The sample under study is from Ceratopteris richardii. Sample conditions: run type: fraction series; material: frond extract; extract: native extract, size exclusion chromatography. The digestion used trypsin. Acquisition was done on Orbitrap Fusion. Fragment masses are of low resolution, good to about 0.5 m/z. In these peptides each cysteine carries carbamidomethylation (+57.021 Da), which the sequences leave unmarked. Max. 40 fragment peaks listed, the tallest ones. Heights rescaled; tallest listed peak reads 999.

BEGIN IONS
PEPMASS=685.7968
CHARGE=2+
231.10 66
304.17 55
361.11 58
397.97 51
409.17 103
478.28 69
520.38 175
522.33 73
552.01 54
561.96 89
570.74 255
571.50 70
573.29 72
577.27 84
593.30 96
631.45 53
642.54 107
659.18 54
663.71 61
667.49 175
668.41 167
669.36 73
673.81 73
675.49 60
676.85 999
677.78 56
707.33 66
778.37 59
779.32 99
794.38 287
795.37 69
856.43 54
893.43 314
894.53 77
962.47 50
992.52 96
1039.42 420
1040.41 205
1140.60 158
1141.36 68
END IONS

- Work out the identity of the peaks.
  593.30 y(5) | 779.32 y(6) | 1039.42 y(8) | 520.38 y(8)(2+) | 1140.60 y(9) | 570.74 y(9)(2+) | 231.10 b(2) | 778.37 b(6) | 561.96 y(9)-H2O(2+) | 676.85 parent-H2O(2+) | 1040.41 y(8) iso1

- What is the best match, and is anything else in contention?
  TETPYWSSDER
P(correct): 0.99

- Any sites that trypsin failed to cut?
  Zero.

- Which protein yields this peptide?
  Lipoxygenase (KP509_04G079400, A0A8T2UUG6), residues 801 to 811.

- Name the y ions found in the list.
  y5, y6, y8 and y9.